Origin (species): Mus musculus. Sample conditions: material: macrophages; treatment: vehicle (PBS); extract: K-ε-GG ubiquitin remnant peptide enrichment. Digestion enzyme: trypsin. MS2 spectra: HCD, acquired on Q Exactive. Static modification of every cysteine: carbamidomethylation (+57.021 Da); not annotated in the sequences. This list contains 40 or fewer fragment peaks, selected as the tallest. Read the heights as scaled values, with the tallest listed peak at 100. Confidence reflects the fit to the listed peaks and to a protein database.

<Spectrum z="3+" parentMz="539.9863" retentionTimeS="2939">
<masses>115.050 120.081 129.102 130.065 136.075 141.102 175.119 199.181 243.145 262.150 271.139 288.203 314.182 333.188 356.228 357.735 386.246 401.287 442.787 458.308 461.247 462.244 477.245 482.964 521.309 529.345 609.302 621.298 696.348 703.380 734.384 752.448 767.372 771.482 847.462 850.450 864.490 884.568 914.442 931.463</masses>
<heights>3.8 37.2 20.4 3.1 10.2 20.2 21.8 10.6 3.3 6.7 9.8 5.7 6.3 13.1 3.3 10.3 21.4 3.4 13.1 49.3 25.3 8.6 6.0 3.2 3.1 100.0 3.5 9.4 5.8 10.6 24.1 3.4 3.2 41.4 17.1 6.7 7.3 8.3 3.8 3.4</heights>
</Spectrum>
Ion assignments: 175.119 = y1, 288.203 = y2, 401.287 = y3, 458.308 = y4, 529.345 = y5, 771.482 = y6, 386.246 = y6++, 884.568 = y7, 442.787 = y7++, 477.245 = b3, 621.298 = b5, 734.384 = b6, 847.462 = b7, 314.182 = int K(gg)A, 356.228 = int LK(gg), 136.075 = immonium Y
Best match: K(gg)YASGLLK(gg)AGLIR
Confidence: 75%
Other contenders: none in contention
Precursor neutral mass: 1616.937 Da